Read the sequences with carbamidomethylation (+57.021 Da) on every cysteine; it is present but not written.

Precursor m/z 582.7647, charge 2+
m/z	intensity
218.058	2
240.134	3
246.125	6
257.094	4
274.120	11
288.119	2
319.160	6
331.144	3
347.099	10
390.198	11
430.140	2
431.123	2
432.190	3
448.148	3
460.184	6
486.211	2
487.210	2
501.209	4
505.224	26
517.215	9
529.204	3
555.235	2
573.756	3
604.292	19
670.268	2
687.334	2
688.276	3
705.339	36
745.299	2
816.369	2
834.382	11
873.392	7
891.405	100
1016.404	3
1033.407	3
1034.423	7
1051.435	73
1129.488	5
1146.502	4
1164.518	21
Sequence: LCGETVDADGK, 99%
Error: +1.7 ppm
Bond coverage: 8 of 10
Source protein: Probable glycine dehydrogenase (decarboxylating) subunit 1 (gcvPA, B8H4V4)
Protein positions: 292-302
Species: Caulobacter vibrioides
Peaks accounted for: 319.160 is y3+, 390.198 is y4+, 505.224 is y5+, 604.292 is y6+, 705.339 is y7+, 834.382 is y8+, 891.405 is y9+, 1051.435 is y10+, 274.120 is b2+, 331.144 is b3+, 460.184 is b4+, 487.210 is y5-H2O+, 687.334 is y7-H2O+, 816.369 is y8-H2O+, 873.392 is y9-H2O+, 517.215 is y10-H2O++, 246.125 is a2+, 432.190 is a4+, 573.756 is precursor-H2O++, 1164.518 is precursor+, 218.058 is int(CG), 288.119 is int(GET), 347.099 is int(CGE), 448.148 is int(CGET)

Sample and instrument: Organism of origin: Caulobacter vibrioides NA1000. Sample conditions: strain: NA1000; material: whole cells. Digested with trypsin. For these measurements the instrument was timsTOF Pro.